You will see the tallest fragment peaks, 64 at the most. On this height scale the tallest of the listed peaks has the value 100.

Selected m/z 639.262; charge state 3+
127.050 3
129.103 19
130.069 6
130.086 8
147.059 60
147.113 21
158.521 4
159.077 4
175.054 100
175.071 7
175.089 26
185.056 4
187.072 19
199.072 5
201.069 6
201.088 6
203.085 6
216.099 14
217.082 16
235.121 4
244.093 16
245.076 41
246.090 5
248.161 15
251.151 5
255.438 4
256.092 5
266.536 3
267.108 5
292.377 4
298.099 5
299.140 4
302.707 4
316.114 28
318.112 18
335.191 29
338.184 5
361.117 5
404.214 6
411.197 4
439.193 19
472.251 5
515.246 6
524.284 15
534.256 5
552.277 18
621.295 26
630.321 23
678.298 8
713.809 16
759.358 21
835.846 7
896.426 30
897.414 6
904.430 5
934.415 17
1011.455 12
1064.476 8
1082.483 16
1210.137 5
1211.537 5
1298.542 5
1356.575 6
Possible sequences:
#1 (+43.01)-MADEAGSEADHEGTHSTK (confidence 90%)
Molecular formula: C74H114N24O34S; Calculated monoisotopic mass: 1914.7650 Da; Bonds covered: 16 of 17; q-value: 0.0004; Observed mass: 1914.764 Da; Stretches of unproven order: G13-T14
Labelled peaks: 129.103 is y1-H2O | 130.086 is y1-NH3 | 147.059 is a1 | 147.113 is y1 | 159.077 is GT internal | 175.054 is b1 | 187.072 is AD internal | 199.072 is SE-H2O internal | 201.088 is EA internal | 216.099 is AGS internal | 217.082 is SE internal | 245.076 is DE internal | 246.090 is b2 | 248.161 is y2 | 267.108 is HE internal | 316.114 is ADE internal | 335.191 is y3 | 361.117 is b3 | 472.251 is y4 | 630.321 is y6 | 678.298 is y13++ | 713.809 is y14++ | 759.358 is y7 | 835.846 is y16++ | 896.426 is y8 | 1011.455 is y9 | 1064.476 is y10-H2O | 1082.483 is y10 | 1211.537 is y11 | 1298.542 is y12

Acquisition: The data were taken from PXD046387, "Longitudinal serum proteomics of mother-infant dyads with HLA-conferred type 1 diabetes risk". Taxon: Homo sapiens. The protease used was trypsin. MS instrument: Q Exactive HF | fragmentation: HCD.